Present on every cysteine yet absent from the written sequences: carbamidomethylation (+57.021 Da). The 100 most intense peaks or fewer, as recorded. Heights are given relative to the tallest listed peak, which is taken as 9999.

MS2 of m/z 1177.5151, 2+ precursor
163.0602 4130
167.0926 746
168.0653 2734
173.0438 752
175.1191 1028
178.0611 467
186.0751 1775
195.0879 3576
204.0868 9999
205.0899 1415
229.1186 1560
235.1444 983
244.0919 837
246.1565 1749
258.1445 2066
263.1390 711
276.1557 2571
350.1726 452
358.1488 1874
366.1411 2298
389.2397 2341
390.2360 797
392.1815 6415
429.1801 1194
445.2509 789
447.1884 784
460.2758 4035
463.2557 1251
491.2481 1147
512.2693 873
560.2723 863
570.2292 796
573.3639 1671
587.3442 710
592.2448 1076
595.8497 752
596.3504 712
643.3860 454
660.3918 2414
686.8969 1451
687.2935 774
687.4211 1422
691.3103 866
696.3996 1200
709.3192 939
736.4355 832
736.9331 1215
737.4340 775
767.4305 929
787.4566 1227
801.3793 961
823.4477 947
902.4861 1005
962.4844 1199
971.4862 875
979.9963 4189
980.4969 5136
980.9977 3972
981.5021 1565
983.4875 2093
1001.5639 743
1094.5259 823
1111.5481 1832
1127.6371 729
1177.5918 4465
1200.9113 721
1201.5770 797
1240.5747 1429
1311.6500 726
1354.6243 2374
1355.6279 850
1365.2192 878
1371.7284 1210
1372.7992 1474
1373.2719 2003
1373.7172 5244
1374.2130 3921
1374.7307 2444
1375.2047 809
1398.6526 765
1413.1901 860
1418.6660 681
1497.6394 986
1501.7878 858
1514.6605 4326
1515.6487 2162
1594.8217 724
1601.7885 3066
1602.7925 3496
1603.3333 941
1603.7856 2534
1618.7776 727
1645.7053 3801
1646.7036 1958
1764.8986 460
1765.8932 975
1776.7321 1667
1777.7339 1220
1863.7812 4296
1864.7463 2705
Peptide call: LDYVSMMCNEQCYSLAIEK (confidence 99%)
Mods: only the fixed ones | Calculated monoisotopic mass: 2353.0099 Da | Matched intensity: 32% | Bond coverage: 16 of 18 | Residues the ladder does not order: L1-D2, E18-K19
Fragment annotation: {"392.1815": "b(3)", "1514.6605": "y(12)", "1863.7812": "y(15)", "460.2758": "y(4)", "1645.7053": "y(13)", "276.1557": "y(2)", "660.3918": "y(6)", "1354.6243": "y(11)", "389.2397": "y(3)", "983.4875": "y(8)", "258.1445": "y(2)-H2O", "1646.7036": "y(13) M+1", "1111.5481": "y(9)", "573.3639": "y(5)", "1776.7321": "y(14)", "229.1186": "b(2)", "1240.5747": "y(10)", "463.2557": "a(4)", "1777.7339": "y(14) M+1", "491.2481": "b(4)", "1497.6394": "y(12)-NH3", "823.4477": "y(7)", "709.3192": "b(6)", "691.3103": "b(6)-H2O", "560.2723": "b(5)-H2O", "1355.6279": "y(11) M+1", "1094.5259": "y(9)-NH3", "350.1726": "internal YVS"}

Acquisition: In terms of species, the sample is from Psylliodes chrysocephalus. Recorded for this sample: material: whole body, adult females (pool of 4). The sample was digested using trypsin. Run on Q Exactive, fragmented with HCD.